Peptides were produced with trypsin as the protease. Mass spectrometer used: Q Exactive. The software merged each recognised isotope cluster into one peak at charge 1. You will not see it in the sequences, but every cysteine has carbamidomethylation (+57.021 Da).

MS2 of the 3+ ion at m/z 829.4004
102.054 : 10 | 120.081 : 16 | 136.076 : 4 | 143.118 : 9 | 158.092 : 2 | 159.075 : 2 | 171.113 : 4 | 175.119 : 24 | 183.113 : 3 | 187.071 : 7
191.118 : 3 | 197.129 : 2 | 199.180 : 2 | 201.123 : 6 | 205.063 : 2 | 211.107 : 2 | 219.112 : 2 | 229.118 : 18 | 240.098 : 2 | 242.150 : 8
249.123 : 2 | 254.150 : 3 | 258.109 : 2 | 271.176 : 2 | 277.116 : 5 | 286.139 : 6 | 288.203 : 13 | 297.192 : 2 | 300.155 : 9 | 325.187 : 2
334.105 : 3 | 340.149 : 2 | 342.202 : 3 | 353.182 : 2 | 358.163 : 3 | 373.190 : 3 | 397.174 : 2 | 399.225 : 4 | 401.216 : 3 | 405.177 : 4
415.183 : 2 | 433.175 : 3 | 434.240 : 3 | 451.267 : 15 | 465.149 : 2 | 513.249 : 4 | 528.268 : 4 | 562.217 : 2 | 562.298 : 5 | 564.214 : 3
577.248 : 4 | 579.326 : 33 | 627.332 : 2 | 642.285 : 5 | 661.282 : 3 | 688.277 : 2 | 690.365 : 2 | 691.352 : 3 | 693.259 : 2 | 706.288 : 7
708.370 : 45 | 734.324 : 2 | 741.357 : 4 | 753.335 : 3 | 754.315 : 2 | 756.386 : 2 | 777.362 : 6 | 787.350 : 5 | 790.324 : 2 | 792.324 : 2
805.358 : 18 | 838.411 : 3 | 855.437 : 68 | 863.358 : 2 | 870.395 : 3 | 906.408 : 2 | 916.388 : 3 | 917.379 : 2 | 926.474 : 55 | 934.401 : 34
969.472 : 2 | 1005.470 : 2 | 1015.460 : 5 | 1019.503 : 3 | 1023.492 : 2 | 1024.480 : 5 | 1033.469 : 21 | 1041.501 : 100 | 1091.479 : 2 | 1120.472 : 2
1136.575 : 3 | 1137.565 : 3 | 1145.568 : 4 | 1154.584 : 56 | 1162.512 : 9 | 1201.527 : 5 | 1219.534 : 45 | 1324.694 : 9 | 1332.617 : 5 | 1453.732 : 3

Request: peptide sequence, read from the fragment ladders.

The neutral mass is 2485.179 Da for the 3+ precursor at m/z 829.4004.

The y series is read from the C-terminus and starts from water plus a proton (19.018):
y1 175.119: +156.101 = R
y2 288.203: +113.084 = L/I
y3 451.267: +163.064 = Y
y4 579.326: +128.059 = Q
y5 708.370: +129.044 = E
y6 855.437: +147.067 = F
y7 926.474: +71.037 = A
y8 1041.501: +115.027 = D
y9 1154.584: +113.083 = L/I
y11 1324.694: +170.110 = maybe A + V, or G + L/I; order not shown
y12 1453.732: +129.038 = E
Subtracting the last y ion from MH+: 1032.45 = a gap (residues unknown)

b-ion ladder, read starting at the N-terminus, from a single proton (1.007):
b? 242.150: +241.143 = maybe L/I + Q; order not shown
b? 373.190: +131.040 = M
b? 577.248: +204.058 = maybe G + M(+15.99); order not shown
b? 706.288: +129.040 = E
b? 805.358: +99.070 = V
b? 934.401: +129.043 = E
b? 1033.469: +99.068 = V
b? 1162.512: +129.043 = E
b? 1219.534: +57.022 = G
b? 1332.617: +113.083 = L/I

Putting the steps together: (241.143 Da)M(204.058 Da)EVEVEGLLDAFEQYLR. This is not a full sequence. Leu and Ile weigh the same, so both are written L.

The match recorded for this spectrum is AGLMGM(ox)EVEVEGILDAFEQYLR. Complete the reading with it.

The gap of 241.143 is AGL, calculated 241.143.
The gap of 204.058 is GM(ox), calculated 204.057.
Its calculated mass is 2485.187 Da, and the precursor gives 2485.179.

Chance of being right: 0.90
Alternatives: AGLM(ox)GMEVEVEGILDAFEQYLR 0.05
Peak identities (first sequence): immonium E at 102.05 | immonium F at 120.08 | immonium Y at 136.08 | int(GL-CO) at 143.12 | y1-NH3 at 158.09 | int(EG-CO) at 159.08 | int(GL) at 171.11 | y1 at 175.12 | int(EG) at 187.07 | int(AF-CO) at 191.12 | int(EV-CO) at 201.12 | int(GM(ox)) at 205.06 | int(EV-H2O) at 211.11 | int(AF) at 219.11 | int(EV) at 229.12 | int(EQ-H2O) at 240.10 | b3 at 242.15 | int(FE-CO) at 249.12 | int(EQ) at 258.11 | y2-NH3 at 271.18 | int(FE) at 277.12 | int(VEG) at 286.14 | y2 at 288.20 | int(EGI) at 300.16 | int(GM(ox)E) at 334.11 | int(EVE-H2O) at 340.15 | int(ILD) at 342.20 | int(EVE) at 358.16 | b4 at 373.19 | int(VEGI) at 399.23 | int(FEQ) at 405.18 | int(EVEG) at 415.18 | int(GM(ox)EV) at 433.18 | y3-NH3 at 434.24 | y3 at 451.27 | int(MGM(ox)E) at 465.15 | b6-CH4SO at 513.25 | y4-NH3 at 562.30 | b6 at 577.25 | y4 at 579.33 | b7-H2O at 688.28 | b7 at 706.29 | y5 at 708.37 | b8-CH4SO at 741.36 | a8 at 777.36 | b8-H2O at 787.35 | b8 at 805.36 | y6-NH3 at 838.41 | y6 at 855.44 | a9 at 906.41 | b9-H2O at 916.39 | y7 at 926.47 | b9 at 934.40 | b10-CH4SO at 969.47 | a10 at 1005.47 | b10-H2O at 1015.46 | y8-H2O at 1023.49 | y8-NH3 at 1024.48 | b10 at 1033.47 | y8 at 1041.50 | y9-H2O at 1136.58 | y9-NH3 at 1137.57 | y9 at 1154.58 | b11 at 1162.51 | b12-H2O at 1201.53 | b12 at 1219.53 | y11 at 1324.69 | b13 at 1332.62 | y12 at 1453.73